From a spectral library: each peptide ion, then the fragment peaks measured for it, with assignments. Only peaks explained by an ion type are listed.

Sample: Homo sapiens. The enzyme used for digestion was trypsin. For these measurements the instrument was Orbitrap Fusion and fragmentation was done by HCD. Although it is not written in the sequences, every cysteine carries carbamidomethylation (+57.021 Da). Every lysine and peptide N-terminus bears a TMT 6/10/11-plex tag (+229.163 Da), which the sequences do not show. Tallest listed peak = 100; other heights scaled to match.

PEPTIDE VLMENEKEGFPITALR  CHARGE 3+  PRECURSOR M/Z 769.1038
120.080 16 immonium F
158.092 10 y1-NH3
175.118 62 y1
183.149 14 internal PI-CO
211.144 7 internal PI
230.169 100 whole tag
271.175 10 y2-NH3
294.180 7 internal PIT-H2O
301.242 31 a1
312.192 7 internal PIT
329.237 46 b1
359.239 6 y3
442.321 24 b2
460.286 7 y4
573.362 16 b3
651.877 9 b7++
670.422 28 y6
680.914 11 y10++
702.405 21 b4
716.398 11 b8++
744.910 19 b9++
745.412 22 b9++ isotope
763.434 10 p-NH3+++
802.455 11 y12++
816.447 9 b5
818.442 38 b10++
866.966 7 b11++
874.513 26 y8
923.508 12 b12++
932.500 11 y14++
945.491 8 b6
974.033 6 b13++
989.035 25 y15++
1003.557 14 y9
Estimated confidence: 0.99

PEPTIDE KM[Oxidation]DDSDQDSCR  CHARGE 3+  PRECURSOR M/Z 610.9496
133.043 8 immonium C(cam)
158.092 7 y1-NH3
175.118 20 y1
230.170 21 whole tag
294.214 4 b1++
318.123 8 y2-NH3
335.148 3 y2
405.155 4 y3-NH3
422.181 46 y3
482.758 3 b4++
537.207 3 y4
583.794 6 b6++
589.617 100 p-CH4SO+++
604.943 3 p-H2O+++
648.241 5 y5-NH3
665.264 24 y5
705.330 3 b8++
780.299 5 y6
867.323 20 y7
982.356 11 y8
1097.383 5 y9
1180.414 9 y10-CH4SO
Estimated confidence: 0.99

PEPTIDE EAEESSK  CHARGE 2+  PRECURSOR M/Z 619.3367
230.170 100 whole tag
331.217 26 a1
359.212 43 b1
376.278 17 y1
402.256 10 a2
430.250 19 b2
463.307 14 y2
531.300 5 a3
550.338 26 y3
559.291 35 b3
610.337 10 p-H2O++
660.342 7 a4
679.384 17 y4
688.336 22 b4
747.375 5 a5
775.368 14 b5
808.424 13 y5
862.404 11 b6
879.459 34 y6
Estimated confidence: 0.99

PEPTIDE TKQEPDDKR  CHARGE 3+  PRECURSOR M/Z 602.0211
158.092 6 y1-NH3
175.118 24 y1
230.170 100 whole tag
266.691 16 y2++
324.206 4 y3++
331.217 4 b1
430.244 5 y5++
532.378 7 y2
570.815 6 b6-NH3++
579.333 4 b6++
596.023 4 p-H2O+++
596.351 8 p-NH3+++
728.412 7 y8-H2O++
815.462 6 b8++
945.584 5 b4
1272.686 4 b7
Estimated confidence: 0.95

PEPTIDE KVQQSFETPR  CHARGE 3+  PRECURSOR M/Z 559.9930
120.080 19 immonium F
158.092 14 y1-NH3
175.118 52 y1
230.169 100 whole tag
255.144 34 y2-NH3
272.170 16 y2
294.217 23 b1++
343.752 14 b2++
373.221 21 y3
407.779 32 b3++
471.810 14 b4++
515.330 29 b5++
554.316 16 p-NH3+++
588.861 19 b6++
653.380 41 b7++
703.901 10 b8++
704.401 11 b8++ isotope
736.359 13 y6
864.415 10 y7
992.480 15 y8
1091.546 15 y9
Estimated confidence: 0.99